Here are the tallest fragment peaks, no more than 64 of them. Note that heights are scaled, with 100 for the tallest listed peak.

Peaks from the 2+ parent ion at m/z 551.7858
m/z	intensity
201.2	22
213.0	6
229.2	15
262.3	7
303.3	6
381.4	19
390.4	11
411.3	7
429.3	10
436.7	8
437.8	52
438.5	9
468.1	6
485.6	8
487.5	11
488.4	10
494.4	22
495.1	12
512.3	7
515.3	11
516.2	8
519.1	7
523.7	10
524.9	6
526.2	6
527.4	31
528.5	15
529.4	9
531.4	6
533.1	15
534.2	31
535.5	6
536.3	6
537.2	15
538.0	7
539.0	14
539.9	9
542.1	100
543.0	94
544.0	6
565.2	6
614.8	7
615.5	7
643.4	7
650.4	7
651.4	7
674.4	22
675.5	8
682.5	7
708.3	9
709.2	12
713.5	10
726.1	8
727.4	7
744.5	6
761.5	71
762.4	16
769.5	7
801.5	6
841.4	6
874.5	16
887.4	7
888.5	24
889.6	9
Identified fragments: {"y2+": 262.3, "y3+": 390.4, "y4+": 527.4, "y5+": 674.4, "y6+": 761.5, "y6++": 381.4, "y7+": 874.5, "y7++": 437.8, "y8++": 494.4, "b2+": 229.2, "b4+": 429.3, "b6+": 713.5, "b7+": 841.4, "b4-H2O+": 411.3, "a2+": 201.2, "y4+ iso1": 528.5, "y5+ iso1": 675.5, "y6+ iso1": 762.4}
Sequences that fit:
#1 DLLSFHQSR - confident, 99%
PTMs: none
Formula: C48H75N15O15
Theoretical neutral mass: 1101.5567 Da
Mass error: +0.3 ppm
Intensity explained: 38%
Bond coverage: 7 of 8
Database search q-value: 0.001
Observed mass: 1101.557 Da

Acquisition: The study's record names Bathymodiolus thermophilus and Bathymodiolus azoricus. The proteins had been digested by trypsin. Fragment masses are of low resolution, good to about 0.5 m/z.